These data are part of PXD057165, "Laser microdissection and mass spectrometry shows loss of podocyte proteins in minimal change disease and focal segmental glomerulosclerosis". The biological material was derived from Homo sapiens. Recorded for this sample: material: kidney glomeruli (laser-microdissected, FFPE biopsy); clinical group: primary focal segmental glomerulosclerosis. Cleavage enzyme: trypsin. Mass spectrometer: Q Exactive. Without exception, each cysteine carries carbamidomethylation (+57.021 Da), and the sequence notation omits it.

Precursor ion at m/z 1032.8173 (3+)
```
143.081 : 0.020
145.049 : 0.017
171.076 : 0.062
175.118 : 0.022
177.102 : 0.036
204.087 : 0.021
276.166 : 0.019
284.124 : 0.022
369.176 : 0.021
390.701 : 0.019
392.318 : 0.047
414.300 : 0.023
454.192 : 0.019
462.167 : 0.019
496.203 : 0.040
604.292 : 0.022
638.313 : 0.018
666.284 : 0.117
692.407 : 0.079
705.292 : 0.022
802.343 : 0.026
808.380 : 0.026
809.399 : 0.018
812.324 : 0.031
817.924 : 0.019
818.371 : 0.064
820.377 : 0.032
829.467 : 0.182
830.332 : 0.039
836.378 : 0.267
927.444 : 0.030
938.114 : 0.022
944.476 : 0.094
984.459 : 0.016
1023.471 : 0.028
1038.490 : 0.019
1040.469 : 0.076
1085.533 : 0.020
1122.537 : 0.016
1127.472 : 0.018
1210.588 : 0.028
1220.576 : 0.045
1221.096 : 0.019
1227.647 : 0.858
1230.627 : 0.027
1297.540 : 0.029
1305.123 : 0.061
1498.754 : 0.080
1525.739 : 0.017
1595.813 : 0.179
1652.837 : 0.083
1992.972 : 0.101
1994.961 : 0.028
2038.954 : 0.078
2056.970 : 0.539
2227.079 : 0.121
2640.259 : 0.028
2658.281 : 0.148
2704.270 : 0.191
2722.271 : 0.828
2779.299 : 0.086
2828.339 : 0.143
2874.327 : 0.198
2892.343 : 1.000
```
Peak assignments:
175.118 y1
276.166 y2
692.407 y6
829.467 y7
1227.647 y11
1498.754 y14
1595.813 y15
1652.837 y16
2056.970 y20
1085.533 y21++
2227.079 y22
1305.123 y26++
2722.271 y27
2779.299 y28
2892.343 y29
1040.469 b11
817.924 y16-H2O++
1992.972 y20-CH4SO
2038.954 y20-H2O
2658.281 y27-CH4SO
2704.270 y27-H2O
2828.339 y29-CH4SO
2874.327 y29-H2O
177.102 a2
143.081 int. P[Oxidation]G-CO
171.076 int. P[Oxidation]G
284.124 int. P[Oxidation]GP[Oxidation]
369.176 int. PP[Oxidation]GT
454.192 int. P[Oxidation]GP[Oxidation]P[Oxidation]G
462.167 int. P[Oxidation]GSM[Oxidation]G
496.203 int. P[Oxidation]P[Oxidation]GPD
Shortlist:
#1 GFP[Oxidation]GP[Oxidation]P[Oxidation]GPDGLP[Oxidation]GSM[Oxidation]GPP[Oxidation]GTPSVDHGFLVTR [likely, 65%]
Observed mass: 3095.430 Da